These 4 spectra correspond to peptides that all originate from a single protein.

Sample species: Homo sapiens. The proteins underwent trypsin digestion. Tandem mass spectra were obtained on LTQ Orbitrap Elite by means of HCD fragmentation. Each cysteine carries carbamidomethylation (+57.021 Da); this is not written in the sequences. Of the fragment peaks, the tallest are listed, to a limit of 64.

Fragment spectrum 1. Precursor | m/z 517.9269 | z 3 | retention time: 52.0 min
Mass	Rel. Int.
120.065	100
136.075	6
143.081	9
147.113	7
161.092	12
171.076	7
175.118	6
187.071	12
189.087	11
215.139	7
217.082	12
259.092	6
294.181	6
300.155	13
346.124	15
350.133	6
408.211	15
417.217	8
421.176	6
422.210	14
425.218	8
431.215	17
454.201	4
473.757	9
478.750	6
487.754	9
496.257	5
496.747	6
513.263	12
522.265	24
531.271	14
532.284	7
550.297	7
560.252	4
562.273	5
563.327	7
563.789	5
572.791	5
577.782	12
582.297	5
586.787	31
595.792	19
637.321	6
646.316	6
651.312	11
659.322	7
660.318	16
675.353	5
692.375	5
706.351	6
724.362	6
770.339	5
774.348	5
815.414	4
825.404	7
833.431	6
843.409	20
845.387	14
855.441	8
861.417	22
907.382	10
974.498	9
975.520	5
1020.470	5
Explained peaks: 120.065 is y(1), 586.787 is b(11)-H2O^2+, 522.265 is b(10)-H2O^2+, 861.417 is b(8), 843.409 is b(8)-H2O, 595.792 is b(11)^2+, 431.215 is b(8)^2+, 660.318 is b(12)^2+, 346.124 is internal SEE, 531.271 is b(10)^2+, 422.210 is b(8)-H2O^2+, 300.155 is b(3), 187.071 is b(2), 217.082 is internal SE, 189.087 is internal SE-CO, 651.312 is b(12)-H2O^2+, 974.498 is b(9), 487.754 is b(9)^2+, 215.139 is y(2)-H2O, 550.297 is b(5), 532.284 is b(5)-H2O, 706.351 is b(7)-H2O, 478.750 is b(9)-H2O^2+, 724.362 is b(7), 259.092 is internal EE, 637.321 is b(6), 560.252 is y(5)-H2O
Match: EGLLHSSHISEELT [99%]

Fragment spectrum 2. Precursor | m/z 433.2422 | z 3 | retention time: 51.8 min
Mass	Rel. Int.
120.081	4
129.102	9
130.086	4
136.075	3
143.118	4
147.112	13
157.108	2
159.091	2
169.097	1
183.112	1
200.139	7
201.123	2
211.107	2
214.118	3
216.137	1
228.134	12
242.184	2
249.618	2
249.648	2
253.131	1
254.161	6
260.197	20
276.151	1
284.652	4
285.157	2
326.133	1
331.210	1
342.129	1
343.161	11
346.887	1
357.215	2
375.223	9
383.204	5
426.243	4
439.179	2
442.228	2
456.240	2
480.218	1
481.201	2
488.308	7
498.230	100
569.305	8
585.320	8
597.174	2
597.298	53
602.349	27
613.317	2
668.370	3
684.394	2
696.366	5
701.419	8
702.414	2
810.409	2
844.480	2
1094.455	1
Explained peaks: 498.230 is b(4), 597.298 is b(5), 602.349 is y(5), 260.197 is y(2), 147.112 is y(1), 228.134 is internal NL, 343.161 is internal NLD, 375.223 is y(3), 129.102 is y(1)-H2O, 585.320 is y(5)-NH3, 701.419 is y(6), 569.305 is a(5), 488.308 is y(4), 200.139 is internal NL-CO, 254.161 is b(2), 696.366 is b(6), 383.204 is b(3), 130.086 is y(1)-NH3, 668.370 is a(6), 214.118 is internal VN, 810.409 is b(7), 249.618 is b(4)^2+, 481.201 is b(4)-NH3, 684.394 is y(6)-NH3, 242.184 is y(2)-H2O, 357.215 is y(3)-H2O, 442.228 is internal VNLD, 342.129 is internal PED, 480.218 is b(4)-H2O
Match: RPEDVVNLDLK [99%]

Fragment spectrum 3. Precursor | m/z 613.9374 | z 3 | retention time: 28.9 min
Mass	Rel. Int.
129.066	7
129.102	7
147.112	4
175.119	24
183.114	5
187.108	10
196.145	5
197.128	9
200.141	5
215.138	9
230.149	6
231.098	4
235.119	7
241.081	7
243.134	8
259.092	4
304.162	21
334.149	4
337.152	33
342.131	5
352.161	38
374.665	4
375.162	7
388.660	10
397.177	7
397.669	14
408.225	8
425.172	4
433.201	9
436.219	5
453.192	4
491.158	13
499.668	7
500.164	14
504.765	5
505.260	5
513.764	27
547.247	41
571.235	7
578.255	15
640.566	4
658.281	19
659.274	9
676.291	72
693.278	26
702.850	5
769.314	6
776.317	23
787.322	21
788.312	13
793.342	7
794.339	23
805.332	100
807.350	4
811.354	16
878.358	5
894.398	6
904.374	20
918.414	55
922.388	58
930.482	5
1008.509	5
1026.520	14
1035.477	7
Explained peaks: 805.332 is y(6), 676.291 is y(5), 922.388 is b(8), 918.414 is y(7), 547.247 is y(4), 352.161 is b(3), 693.278 is b(6), 175.119 is y(1), 776.317 is b(7)-H2O, 794.339 is b(7), 304.162 is y(2), 787.322 is y(6)-H2O, 904.374 is b(8)-H2O, 658.281 is y(5)-H2O, 578.255 is b(5), 397.669 is b(7)^2+, 788.312 is y(6)-NH3, 388.660 is b(7)-H2O^2+, 187.108 is a(2), 433.201 is y(3), 215.138 is internal LE-CO, 243.134 is internal LE, 241.081 is internal EE-H2O, 571.235 is internal PEDTQ, 235.119 is internal HP, 1035.477 is b(9), 894.398 is a(8), 342.131 is internal PED, 334.149 is b(3)-H2O, 231.098 is internal EE-CO, 259.092 is internal EE, 453.192 is b(8)-NH3^2+
Match: DVHPEDTQLEENEER [99%]

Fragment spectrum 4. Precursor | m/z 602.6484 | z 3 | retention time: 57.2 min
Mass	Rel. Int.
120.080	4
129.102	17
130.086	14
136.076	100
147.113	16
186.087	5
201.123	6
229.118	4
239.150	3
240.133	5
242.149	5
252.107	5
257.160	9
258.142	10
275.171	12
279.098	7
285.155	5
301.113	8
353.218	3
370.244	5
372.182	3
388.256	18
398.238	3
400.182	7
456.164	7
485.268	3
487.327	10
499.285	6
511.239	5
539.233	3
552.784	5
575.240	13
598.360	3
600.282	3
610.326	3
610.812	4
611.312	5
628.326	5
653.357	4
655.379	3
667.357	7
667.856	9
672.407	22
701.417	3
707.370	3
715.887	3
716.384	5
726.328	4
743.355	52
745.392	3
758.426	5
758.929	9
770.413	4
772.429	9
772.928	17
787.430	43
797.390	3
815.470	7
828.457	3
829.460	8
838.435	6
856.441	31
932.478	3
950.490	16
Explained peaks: 136.076 is imm(Y), 743.355 is b(6), 787.430 is y(7), 856.441 is b(7), 672.407 is y(6), 388.256 is y(3), 129.102 is y(1)-H2O, 147.113 is y(1), 950.490 is y(8), 130.086 is y(1)-NH3, 275.171 is y(2), 487.327 is y(4), 258.142 is y(2)-NH3, 257.160 is b(2), 301.113 is internal DGQ, 279.098 is internal YD, 400.182 is internal DGQV, 499.285 is b(4), 838.435 is b(7)-H2O, 201.123 is internal DL-CO, 242.149 is internal QL, 628.326 is b(5), 285.155 is internal GQV, 370.244 is b(3), 240.133 is b(2)-NH3, 186.087 is internal GQ, 770.413 is y(7)-NH3, 120.080 is b(2)-H2O^2+, 726.328 is b(6)-NH3, 229.118 is internal DL, 372.182 is b(6)^2+, 239.150 is b(2)-H2O, 932.478 is y(8)-H2O, 353.218 is b(3)-NH3, 610.326 is b(5)-H2O, 398.238 is internal GQVL, 655.379 is y(6)-NH3, 598.360 is y(5)-NH3
Match: KQLEEDLYDGQVLQK [99%]

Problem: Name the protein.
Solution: Beta-parvin (PARVB, Q9HBI1).

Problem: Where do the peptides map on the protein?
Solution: DVHPEDTQLEENEER (59-73), KQLEEDLYDGQVLQK (109-123), EGLLHSSHISEELT (214-227), RPEDVVNLDLK (337-347).

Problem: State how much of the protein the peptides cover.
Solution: 55 of 364 amino acid residues (15%).